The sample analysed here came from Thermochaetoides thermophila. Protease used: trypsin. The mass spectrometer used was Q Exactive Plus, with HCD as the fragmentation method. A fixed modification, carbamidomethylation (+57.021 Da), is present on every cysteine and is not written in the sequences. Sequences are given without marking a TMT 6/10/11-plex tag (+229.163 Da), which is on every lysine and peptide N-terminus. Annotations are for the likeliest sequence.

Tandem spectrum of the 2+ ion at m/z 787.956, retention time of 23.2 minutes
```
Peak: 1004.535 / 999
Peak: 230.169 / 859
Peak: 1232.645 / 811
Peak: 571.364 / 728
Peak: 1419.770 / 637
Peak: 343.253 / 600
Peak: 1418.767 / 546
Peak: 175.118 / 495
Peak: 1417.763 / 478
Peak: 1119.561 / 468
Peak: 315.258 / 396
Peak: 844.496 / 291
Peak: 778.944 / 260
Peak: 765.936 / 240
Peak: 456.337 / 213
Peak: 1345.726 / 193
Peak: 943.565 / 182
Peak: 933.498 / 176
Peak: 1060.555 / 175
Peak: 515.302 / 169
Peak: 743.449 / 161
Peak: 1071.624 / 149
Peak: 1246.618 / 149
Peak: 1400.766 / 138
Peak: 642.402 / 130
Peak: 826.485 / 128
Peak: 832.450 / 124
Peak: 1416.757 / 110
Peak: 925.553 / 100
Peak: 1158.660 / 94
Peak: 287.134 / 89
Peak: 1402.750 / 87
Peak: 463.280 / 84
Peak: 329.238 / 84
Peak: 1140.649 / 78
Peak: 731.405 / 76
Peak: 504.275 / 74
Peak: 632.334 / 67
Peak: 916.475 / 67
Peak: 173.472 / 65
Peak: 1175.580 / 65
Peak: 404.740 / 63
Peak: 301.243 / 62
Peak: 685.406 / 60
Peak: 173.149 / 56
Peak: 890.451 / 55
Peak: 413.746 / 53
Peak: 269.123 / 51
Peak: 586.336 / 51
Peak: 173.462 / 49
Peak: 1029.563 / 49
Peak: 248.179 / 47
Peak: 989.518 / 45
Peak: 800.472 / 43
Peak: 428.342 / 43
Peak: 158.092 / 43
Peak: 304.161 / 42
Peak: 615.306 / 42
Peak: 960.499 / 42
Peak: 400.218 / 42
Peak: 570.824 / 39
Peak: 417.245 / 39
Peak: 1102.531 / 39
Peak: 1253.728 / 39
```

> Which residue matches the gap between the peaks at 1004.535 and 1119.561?
The step is 115.026; aspartate (D) has residue mass 115.027 and matches it.

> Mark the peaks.
y1-NH3 = 158.092; y1 = 175.118; tag ion = 230.169; y2-NH3 = 287.134; y2 = 304.161; a1 = 315.258; b1 = 343.253; y3-NH3 = 400.218; y3 = 417.245; a2 = 428.342; b2 = 456.337; y4 = 504.275; b3 = 571.364; y5-NH3 = 615.306; y5 = 632.334; b4 = 642.402; y6 = 731.405; b5 = 743.449; precursor-H2O(2+) = 778.944; b6-H2O = 826.485; y7 = 832.450; b6 = 844.496; y8-NH3 = 916.475; b7-H2O = 925.553; y8 = 933.498; b7 = 943.565; y9 = 1004.535; b8 = 1071.624; y10-NH3 = 1102.531; y10 = 1119.561; b9-H2O = 1140.649; b9 = 1158.660; y11 = 1232.645; b10-H2O = 1253.728

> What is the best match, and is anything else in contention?
- IIDATTVQSIER (confidence 0.90)